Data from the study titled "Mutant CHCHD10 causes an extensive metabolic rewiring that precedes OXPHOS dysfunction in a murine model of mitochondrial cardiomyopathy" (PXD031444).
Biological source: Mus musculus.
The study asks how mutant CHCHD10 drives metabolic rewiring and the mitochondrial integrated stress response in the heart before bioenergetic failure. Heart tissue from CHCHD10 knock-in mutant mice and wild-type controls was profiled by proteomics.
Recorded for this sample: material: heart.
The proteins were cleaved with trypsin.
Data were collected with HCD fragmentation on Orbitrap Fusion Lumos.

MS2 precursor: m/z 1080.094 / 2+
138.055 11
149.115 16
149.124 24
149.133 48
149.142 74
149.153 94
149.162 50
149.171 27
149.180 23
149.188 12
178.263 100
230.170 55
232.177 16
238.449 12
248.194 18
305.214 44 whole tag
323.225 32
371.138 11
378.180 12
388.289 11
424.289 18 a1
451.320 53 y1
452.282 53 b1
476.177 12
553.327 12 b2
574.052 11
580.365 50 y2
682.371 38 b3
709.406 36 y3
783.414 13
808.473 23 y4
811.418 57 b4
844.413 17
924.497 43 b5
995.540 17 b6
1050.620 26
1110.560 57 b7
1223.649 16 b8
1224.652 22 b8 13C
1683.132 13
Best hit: [TMTpro]-FTEELADLQVEEK[TMTpro] (0.99)
Molecular formula: C84[13C]14H157N17[15N]4O32 | Theoretical neutral mass: 2158.1655 Da | Share of listed intensity explained: 42% | Bond coverage: 12 of 12 | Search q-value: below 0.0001 | Protein: Obscurin (Obscn, A2AAJ9) | Order not shown by the fragments: none